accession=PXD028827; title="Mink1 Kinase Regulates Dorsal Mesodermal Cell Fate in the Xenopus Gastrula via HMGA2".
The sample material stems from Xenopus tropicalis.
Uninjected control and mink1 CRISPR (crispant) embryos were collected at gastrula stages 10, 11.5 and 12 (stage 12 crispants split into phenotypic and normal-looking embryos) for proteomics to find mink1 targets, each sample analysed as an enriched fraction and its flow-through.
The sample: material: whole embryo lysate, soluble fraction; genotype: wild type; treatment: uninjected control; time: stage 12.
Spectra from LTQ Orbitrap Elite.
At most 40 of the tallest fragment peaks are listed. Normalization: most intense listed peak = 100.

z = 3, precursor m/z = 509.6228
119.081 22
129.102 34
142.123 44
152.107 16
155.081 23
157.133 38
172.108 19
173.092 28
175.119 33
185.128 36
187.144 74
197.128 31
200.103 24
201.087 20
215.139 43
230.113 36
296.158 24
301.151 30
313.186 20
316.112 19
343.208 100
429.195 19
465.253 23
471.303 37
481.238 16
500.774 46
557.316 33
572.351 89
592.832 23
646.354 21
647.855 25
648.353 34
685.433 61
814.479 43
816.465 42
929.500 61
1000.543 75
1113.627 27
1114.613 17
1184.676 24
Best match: LTQALADQ[+0.9840]LTKPAR
Match probability: 0.99
Modified residues: deamidation on Q8 | Theoretical neutral mass: 1525.8464 Da | Matched intensity: 71% | Order not fixed by the main ion series: L1-T2, Q3-A4, P12-A13
Peaks accounted for:
175.119  y1
172.108  y3^2
471.303  y4
572.351  y5
685.433  y6
814.479  y7
929.500  y8
465.253  y8^2
1000.543  y9
500.774  y9^2
1113.627  y10
557.316  y10^2
215.139  b2
592.832  b11^2
647.855  y12-H2O^2
648.353  y12-NH3^2
197.128  b2-H2O
187.144  a2
157.133  internal-AL-CO
185.128  internal-AL
200.103  internal-QA
230.113  internal-TQ
301.151  internal-TQA
313.186  internal-QAL
316.112  internal-ADQ[+0.9840]
429.195  internal-LADQ[+0.9840]
1114.613  y10 13C